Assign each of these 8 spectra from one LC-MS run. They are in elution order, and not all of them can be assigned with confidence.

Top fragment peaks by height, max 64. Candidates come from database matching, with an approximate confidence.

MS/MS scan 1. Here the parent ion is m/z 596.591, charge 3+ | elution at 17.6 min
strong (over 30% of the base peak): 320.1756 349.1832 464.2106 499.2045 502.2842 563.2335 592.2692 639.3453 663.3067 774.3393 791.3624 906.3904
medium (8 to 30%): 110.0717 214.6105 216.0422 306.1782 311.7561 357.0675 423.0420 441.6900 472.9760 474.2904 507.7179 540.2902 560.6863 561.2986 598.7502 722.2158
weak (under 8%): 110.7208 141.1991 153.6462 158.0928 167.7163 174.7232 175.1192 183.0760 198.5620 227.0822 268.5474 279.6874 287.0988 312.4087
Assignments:
110.0717: Imm-H
158.0928: y1-NH3
175.1192: y1
216.0422: Imm-Y(ph)
320.1756: b4(2+)
349.1832: y3
441.6900: b5(2+)
464.2106: y4
474.2904: a3
499.2045: b6(2+)
502.2842: b3
563.2335: b7(2+)
592.2692: y5
598.7502: b8(2+)
639.3453: b4
663.3067: y6
774.3393: y7-NH3
791.3624: y7
906.3904: y8
Candidate sequences:
#1 [TMT6plex]-QGSHY[Phospho]DQAQDSSR (0.99)
Theoretical neutral mass: 1786.7475 Da
Species: Homo sapiens

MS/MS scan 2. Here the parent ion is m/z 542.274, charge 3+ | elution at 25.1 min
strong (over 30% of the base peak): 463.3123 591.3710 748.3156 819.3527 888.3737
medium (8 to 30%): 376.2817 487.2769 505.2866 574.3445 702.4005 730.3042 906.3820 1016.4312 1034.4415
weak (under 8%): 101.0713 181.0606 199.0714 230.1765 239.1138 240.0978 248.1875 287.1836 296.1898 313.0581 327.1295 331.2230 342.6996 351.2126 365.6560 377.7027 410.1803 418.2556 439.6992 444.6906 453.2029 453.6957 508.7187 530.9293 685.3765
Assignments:
101.0713: Imm-Q
287.1836: y3-H2O(2+)
296.1898: y3(2+)
331.2230: b1
351.2126: y4-H2O(2+)
376.2817: y1
418.2556: b2
463.3123: y2
487.2769: b3-H2O
505.2866: b3
574.3445: y3-NH3
591.3710: y3
702.4005: y4-NH3
730.3042: b4-H2O
748.3156: b4
819.3527: b5
888.3737: b6-H2O
906.3820: b6
1016.4312: b7-H2O
1034.4415: b7
Candidate sequences:
#1 [TMT6plex]-TSSY[Phospho]ASQQSK[TMT6plex] (0.99)
Theoretical neutral mass: 1623.7911 Da
Species: Homo sapiens

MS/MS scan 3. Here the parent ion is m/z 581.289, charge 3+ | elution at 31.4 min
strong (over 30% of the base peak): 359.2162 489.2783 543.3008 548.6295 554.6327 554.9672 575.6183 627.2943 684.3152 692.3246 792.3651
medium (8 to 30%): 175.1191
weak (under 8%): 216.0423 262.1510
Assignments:
175.1191: y1
216.0423: Imm-Y(ph)
262.1510: y2
359.2162: b1
489.2783: y4
543.3008: b3
548.6295: prec-H3PO4(3+)
575.6183: prec-NH3(3+)
627.2943: b8(2+)
684.3152: b9(2+)
692.3246: y11(2+)
Candidate sequences:
#1 [TMT6plex]-EPSPVRY[Phospho]DNLSR (0.99)
Theoretical neutral mass: 1740.8399 Da

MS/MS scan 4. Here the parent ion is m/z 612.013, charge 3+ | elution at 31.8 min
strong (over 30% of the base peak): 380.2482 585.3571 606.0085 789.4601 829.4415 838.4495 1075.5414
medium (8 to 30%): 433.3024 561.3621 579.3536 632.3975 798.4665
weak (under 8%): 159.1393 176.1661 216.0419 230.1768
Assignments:
380.2482: b3(2+)
433.3024: y2
561.3621: y3
579.3536: prec-H3PO4(3+)
606.0085: prec-H2O(3+)
632.3975: y4
1075.5414: y7
Candidate sequences:
#1 [TMT6plex]-GK[TMT6plex]DSLY[Phospho]AQGK[TMT6plex] (0.85)
#2 [TMT6plex]-GK[TMT6plex]DS[Phospho]LYAQGK[TMT6plex] (0.05)
The fragments leave the site open.
Theoretical neutral mass: 1833.0006 Da
Species: Homo sapiens

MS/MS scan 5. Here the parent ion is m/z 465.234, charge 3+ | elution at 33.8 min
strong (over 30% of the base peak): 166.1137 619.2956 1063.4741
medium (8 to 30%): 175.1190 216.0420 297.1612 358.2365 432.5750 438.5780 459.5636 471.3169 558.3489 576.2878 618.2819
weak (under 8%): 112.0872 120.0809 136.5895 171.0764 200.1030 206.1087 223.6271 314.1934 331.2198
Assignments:
112.0872: Imm-R-NH3
120.0809: Imm-F
166.1137: y2(2+)
175.1190: y1
216.0420: Imm-Y(ph)
223.6271: y3(2+)
297.1612: y4(2+)
314.1934: y2-NH3
331.2198: y2
432.5750: prec-H3PO4(3+)
471.3169: b2
558.3489: b3
576.2878: y4-NH3
1063.4741: b6
Candidate sequences:
#1 [TMT6plex]-QLSY[Phospho]FDRR (0.95)
Theoretical neutral mass: 1392.6754 Da
Species: Homo sapiens

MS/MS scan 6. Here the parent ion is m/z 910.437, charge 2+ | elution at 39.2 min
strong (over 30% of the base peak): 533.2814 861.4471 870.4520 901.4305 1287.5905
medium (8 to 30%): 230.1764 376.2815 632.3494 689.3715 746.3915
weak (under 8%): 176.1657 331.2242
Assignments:
331.2242: b1
376.2815: y1
533.2814: b3
632.3494: b4
689.3715: b5
746.3915: b6
861.4471: prec-H3PO4(2+)
901.4305: prec-H2O(2+)
1287.5905: y8
Candidate sequences:
#1 [TMT6plex]-TSDVGGYYY[Phospho]EK[TMT6plex] (0.45)
#2 [TMT6plex]-TSDVGGYY[Phospho]YEK[TMT6plex] (0.30)
#3 [TMT6plex]-TSDVGGY[Phospho]YYEK[TMT6plex] (0.25)
The fragments leave the site open.
Species: Homo sapiens

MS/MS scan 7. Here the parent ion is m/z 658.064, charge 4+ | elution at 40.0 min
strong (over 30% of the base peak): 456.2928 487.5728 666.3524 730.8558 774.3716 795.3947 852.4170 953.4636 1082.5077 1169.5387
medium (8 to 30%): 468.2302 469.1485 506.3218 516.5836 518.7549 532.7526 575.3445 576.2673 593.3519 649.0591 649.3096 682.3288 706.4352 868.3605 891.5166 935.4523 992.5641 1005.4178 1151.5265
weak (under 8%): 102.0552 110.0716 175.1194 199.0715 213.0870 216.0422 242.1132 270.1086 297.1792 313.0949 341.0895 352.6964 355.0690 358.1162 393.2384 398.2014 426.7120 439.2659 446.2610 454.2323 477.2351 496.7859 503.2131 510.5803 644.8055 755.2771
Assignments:
102.0552: Imm-E
110.0716: Imm-H
175.1194: y1
216.0422: Imm-Y(ph)
297.1792: y5(2+)
313.0949: int. PY[Phospho]-CO
341.0895: int. PY[Phospho]
393.2384: b1
439.2659: y4-NH3
446.2610: y8(2+)
456.2928: y4
469.1485: int. PY[Phospho]Q
487.5728: y12(3+)
496.7859: y9(2+)
506.3218: b2
516.5836: y13(3+)
593.3519: y5
666.3524: b3
682.3288: y11(2+)
706.4352: y6
730.8558: y12(2+)
755.2771: int. PY[Phospho]QTGQ
774.3716: y13(2+)
795.3947: b4
852.4170: b5
891.5166: y8
935.4523: b6-H2O
953.4636: b6
992.5641: y9
1082.5077: b7
1151.5265: b8-H2O
1169.5387: b8
Candidate sequences:
#1 [TMT6plex]-YLC[Carbamidomethyl]EGTESPY[Phospho]QTGQLHPAIR (0.99)
Theoretical neutral mass: 2628.2246 Da
Species: Homo sapiens

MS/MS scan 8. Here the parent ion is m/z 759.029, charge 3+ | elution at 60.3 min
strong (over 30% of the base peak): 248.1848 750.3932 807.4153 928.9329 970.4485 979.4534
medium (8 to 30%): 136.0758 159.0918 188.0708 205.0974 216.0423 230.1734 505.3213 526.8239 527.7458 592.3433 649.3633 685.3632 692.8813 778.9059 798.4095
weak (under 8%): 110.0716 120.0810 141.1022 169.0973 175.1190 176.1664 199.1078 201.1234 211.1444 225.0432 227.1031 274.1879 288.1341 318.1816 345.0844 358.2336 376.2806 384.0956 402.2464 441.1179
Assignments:
120.0810: Imm-F
136.0758: Imm-Y
159.0918: Imm-W
205.0974: y1
216.0423: Imm-Y(ph)
230.1734: tag ion
318.1816: y2
345.0844: int. Y[Phospho]T
526.8239: b5(2+)
592.3433: b6(2+)
649.3633: b8(2+)
692.8813: b9(2+)
750.3932: b10(2+)
778.9059: b11(2+)
798.4095: b12-H2O(2+)
807.4153: b12(2+)
928.9329: b13(2+)
970.4485: b14-H2O(2+)
979.4534: b14(2+)
Candidate sequences:
#1 [TMT6plex]-K[TMT6plex]GNFFMGGSDGGY[Phospho]TIW (0.99)
Theoretical neutral mass: 2274.0586 Da
Species: Homo sapiens

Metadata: This sample is of Homo sapiens origin. The study asks how KRAS G12C mutant lung cancer cell lines adapt their signaling after short-term treatment with the covalent KRAS G12C inhibitor ARS-1620. Phosphotyrosine peptides from untreated and treated cell lines were enriched, TMT-multiplexed and profiled to compare signaling between epithelial and mesenchymal subtypes. Recorded for this sample: material: KRAS G12C lung cancer cell lines; genotype: KRAS G12C; extract: phosphotyrosine peptide enrichment (anti-pY-1000 and IMAC). Protease for the digest: trypsin. What were the spectra measured on? Q Exactive.